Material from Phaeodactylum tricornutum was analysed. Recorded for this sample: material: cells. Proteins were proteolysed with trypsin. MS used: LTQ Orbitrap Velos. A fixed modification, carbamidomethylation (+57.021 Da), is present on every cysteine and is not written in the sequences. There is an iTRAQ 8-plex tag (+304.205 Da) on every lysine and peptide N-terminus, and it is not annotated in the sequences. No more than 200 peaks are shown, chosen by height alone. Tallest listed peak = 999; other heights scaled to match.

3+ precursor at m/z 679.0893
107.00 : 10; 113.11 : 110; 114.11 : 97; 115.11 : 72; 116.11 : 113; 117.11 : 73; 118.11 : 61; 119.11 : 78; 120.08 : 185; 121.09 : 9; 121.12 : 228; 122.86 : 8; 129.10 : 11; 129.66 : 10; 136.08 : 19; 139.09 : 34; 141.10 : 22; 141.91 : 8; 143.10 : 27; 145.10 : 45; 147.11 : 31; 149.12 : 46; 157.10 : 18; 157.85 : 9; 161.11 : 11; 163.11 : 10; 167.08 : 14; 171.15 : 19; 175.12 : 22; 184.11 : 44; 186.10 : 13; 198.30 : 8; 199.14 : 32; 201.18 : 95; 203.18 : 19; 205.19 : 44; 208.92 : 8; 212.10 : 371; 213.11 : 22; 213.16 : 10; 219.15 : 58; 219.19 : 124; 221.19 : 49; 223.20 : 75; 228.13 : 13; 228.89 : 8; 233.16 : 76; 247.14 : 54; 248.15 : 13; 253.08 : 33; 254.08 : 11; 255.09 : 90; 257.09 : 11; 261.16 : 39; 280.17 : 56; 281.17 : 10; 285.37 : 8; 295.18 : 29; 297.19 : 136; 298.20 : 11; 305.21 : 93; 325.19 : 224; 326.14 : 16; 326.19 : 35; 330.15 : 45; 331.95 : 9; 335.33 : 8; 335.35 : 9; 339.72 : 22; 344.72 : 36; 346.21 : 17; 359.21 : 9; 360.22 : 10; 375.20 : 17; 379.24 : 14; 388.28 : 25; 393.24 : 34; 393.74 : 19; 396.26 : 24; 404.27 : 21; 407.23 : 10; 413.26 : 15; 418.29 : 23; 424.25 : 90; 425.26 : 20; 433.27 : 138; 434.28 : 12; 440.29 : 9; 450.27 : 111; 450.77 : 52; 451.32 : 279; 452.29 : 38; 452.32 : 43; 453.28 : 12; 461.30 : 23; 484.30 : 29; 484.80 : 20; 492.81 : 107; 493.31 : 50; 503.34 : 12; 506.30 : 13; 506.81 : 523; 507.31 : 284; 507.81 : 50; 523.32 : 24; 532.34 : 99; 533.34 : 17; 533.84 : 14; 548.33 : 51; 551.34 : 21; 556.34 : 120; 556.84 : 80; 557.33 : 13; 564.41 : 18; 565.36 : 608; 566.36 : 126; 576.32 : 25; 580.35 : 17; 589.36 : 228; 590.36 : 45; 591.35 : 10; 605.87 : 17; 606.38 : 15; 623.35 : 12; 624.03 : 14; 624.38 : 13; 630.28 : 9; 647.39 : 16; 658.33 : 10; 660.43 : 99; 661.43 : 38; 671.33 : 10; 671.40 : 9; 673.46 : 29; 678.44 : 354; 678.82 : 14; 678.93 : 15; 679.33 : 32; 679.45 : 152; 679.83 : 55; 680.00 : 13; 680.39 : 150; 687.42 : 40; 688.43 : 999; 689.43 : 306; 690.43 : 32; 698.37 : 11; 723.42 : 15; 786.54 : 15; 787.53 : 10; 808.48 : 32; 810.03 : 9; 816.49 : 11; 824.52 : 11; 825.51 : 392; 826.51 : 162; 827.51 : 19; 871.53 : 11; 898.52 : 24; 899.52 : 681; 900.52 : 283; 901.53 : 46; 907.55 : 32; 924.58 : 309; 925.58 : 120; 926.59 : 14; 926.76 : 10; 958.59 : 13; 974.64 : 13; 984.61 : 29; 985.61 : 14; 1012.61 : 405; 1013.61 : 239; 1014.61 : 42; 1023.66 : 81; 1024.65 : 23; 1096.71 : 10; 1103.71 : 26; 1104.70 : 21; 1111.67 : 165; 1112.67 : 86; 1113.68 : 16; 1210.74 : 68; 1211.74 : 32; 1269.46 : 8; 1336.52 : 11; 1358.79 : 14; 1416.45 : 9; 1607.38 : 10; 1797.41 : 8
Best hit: QVGVPNIVVFLNK (99%)
Modifications: only the fixed ones
Elemental formula: C81[13C]14H159N23[15N]2O23
Calculated mass: 2034.2451 Da
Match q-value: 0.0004
From protein: Elongation factor Tu, chloroplastic (tufA, A0T0K6)
Protein's organism: Phaeodactylum tricornutum
Precursor neutral mass: 2034.246 Da
Residues the ladder does not order: P5-N6
Peak annotations:
  113.11 tag reporter
  114.11 tag reporter
  115.11 tag reporter
  116.11 tag reporter
  117.11 tag reporter
  118.11 tag reporter
  119.11 tag reporter
  121.12 tag reporter
  129.10 int. VG-CO
  157.10 int. VG
  171.15 int. VV-CO
  184.11 int. PN-CO
  199.14 int. VV
  212.10 int. PN
  213.11 int. PN M+1
  213.16 int. IV
  219.15 int. VF-CO
  228.13 int. NI
  233.16 int. FL-CO
  247.14 int. VF
  248.15 int. VF M+1
  261.16 int. FL
  305.21 tag ion
  325.19 int. PNI
  326.19 int. PNI M+1
  339.72 y3^2
  346.21 int. VVF
  375.20 int. FLN
  413.26 y4^2
  424.25 int. VPNI
  425.26 int. VPNI M+1
  433.27 b1
  451.32 y1
  452.32 y1 M+1
  523.32 int. PNIVV
  532.34 b2
  533.34 b2 M+1
  548.33 y2-NH3
  565.36 y2
  566.36 y2 M+1
  589.36 b3
  590.36 b3 M+1
  660.43 y3-H2O
  661.43 y3-H2O M+1
  671.40 b4-NH3
  688.43 b4
  689.43 b4 M+1
  690.43 b4 M+2
  808.48 y4-NH3
  825.51 y4
  826.51 y4 M+1
  899.52 b6
  900.52 b6 M+1
  901.53 b6 M+2
  907.55 y5-NH3
  924.58 y5
  925.58 y5 M+1
  984.61 a7
  1012.61 b7
  1013.61 b7 M+1
  1014.61 b7 M+2
  1023.66 y6
  1024.65 y6 M+1
  1111.67 b8
  1112.67 b8 M+1
  1113.68 b8 M+2
  1210.74 b9
  1211.74 b9 M+1